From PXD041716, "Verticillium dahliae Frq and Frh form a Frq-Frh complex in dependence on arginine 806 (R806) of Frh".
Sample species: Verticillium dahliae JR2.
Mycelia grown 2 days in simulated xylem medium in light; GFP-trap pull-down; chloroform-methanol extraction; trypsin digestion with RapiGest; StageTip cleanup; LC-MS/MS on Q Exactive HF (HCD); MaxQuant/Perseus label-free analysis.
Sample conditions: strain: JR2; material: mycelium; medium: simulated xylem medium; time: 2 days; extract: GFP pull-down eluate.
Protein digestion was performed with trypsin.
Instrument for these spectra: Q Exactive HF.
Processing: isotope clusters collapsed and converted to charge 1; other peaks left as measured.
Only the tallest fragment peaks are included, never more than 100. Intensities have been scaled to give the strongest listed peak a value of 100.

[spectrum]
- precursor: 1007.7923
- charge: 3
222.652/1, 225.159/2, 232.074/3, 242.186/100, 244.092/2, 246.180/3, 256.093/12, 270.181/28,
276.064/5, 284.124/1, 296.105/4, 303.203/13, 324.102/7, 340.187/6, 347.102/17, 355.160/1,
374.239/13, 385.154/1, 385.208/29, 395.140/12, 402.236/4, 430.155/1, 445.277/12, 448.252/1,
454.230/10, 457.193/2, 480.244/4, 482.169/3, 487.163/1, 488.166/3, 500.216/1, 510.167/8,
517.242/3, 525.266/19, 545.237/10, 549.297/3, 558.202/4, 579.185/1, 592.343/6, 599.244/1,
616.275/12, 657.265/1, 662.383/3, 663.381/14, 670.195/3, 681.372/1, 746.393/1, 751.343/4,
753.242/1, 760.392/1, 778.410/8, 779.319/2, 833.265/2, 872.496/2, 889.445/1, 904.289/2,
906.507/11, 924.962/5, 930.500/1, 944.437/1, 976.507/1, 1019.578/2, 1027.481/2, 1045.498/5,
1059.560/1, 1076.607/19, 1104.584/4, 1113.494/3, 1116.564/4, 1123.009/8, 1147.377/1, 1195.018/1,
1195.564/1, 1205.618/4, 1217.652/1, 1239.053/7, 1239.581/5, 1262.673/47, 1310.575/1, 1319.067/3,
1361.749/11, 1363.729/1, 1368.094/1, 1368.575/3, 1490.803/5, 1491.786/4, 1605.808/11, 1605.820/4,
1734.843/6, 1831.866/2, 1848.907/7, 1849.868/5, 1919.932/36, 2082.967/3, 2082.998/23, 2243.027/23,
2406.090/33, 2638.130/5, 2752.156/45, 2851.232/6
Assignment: [+57.0215]-LVDC[+57.0215]AYC[+57.0215]YANEDEVGEGLKDAFAAGVK
Confidence: 0.80
Also possible: n/a
Observed mass: 3020.355 Da
Peak labels: {"a_2": 242.186, "y_13": 1262.673, "y_25": 2752.156, "y_19": 1919.932, "y_22": 2406.090, "b_3": 385.208, "b_2": 270.181, "y_21": 2243.027, "y_20": 2082.998, "y_11": 1076.607, "internal-DC[+57.0215]A": 347.102, "y_7": 663.381, "y_4": 374.239, "y_3": 303.203, "internal-C[+57.0215]AY": 395.140, "b_5": 616.275, "y_5": 445.277, "y_9": 906.507, "y_16": 1605.808, "y_14": 1361.749, "b_4": 545.237, "y_8": 778.410, "internal-DC[+57.0215]AY": 510.167, "internal-YC[+57.0215]": 324.102, "y_23++": 1239.053, "y_18": 1848.907, "y_6": 592.343, "y_26": 2851.232, "y_17": 1734.843, "internal-DC[+57.0215]": 276.064, "y_18++": 924.962, "internal-YC[+57.0215]-CO": 296.105, "internal-AYC[+57.0215]Y": 558.202, "a_4": 517.242, "y_24++": 1319.067, "y_2": 246.180, "internal-C[+57.0215]A": 232.074, "internal-NE": 244.092, "y_18-NH3": 1831.866, "y_10": 1019.578, "y_24-NH3++": 1310.575, "y_25-NH3++": 1368.094, "y_8-H2O": 760.392, "internal-ANED": 430.155, "internal-YC[+57.0215]Y": 487.163, "y_14++": 681.372}